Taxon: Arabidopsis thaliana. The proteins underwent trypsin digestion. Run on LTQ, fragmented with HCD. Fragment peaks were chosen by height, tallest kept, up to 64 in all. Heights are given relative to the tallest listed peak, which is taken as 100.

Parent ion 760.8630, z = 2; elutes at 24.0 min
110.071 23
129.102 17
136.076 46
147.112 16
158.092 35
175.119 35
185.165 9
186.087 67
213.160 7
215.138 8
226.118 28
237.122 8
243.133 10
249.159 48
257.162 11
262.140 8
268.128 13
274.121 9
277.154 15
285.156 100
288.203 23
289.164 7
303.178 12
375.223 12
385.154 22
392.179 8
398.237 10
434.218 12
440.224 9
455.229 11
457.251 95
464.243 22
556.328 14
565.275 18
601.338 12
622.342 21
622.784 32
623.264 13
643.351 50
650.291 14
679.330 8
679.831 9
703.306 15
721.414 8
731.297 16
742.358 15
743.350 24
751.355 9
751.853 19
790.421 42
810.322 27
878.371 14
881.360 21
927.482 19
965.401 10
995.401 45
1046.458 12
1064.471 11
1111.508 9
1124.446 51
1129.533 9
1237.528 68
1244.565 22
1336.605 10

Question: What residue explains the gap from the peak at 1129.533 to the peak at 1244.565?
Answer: With a residue mass of 115.027, aspartate (D) matches the gap of 115.032.

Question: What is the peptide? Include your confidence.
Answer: YIDSDHFSVPQGR
Reliability: confident, 99%

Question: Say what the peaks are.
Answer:
imm. H: 110.071
imm. Y: 136.076
y1-NH3: 158.092
y1: 175.119
int QG: 186.087
int PQ: 226.118
a2: 249.159
b2: 277.154
b3: 392.179
y4-NH3: 440.224
y4: 457.251
y8^2: 464.243
y5: 556.328
y10^2: 565.275
y11^2: 622.784
y6: 643.351
y12^2: 679.330
y12^2 13C: 679.831
a6: 703.306
b6: 731.297
precursor-H2O^2: 751.853
y7: 790.421
b7: 878.371
y8: 927.482
b8: 965.401
b9-H2O: 1046.458
b9: 1064.471
y10: 1129.533
y11: 1244.565

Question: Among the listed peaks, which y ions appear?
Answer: y1, y4, y5, y6, y7, y8, y10, y11 and y12.

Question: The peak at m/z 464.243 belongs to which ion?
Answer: The ion y8^2 accounts for m/z 464.243: the last 8 residues (HFSVPQGR), charge 2+.

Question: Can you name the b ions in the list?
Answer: b2, b3, b6, b7, b8 and b9.

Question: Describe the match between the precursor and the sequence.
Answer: The error is +3.9 ppm relative to the theoretical m/z of 760.8601.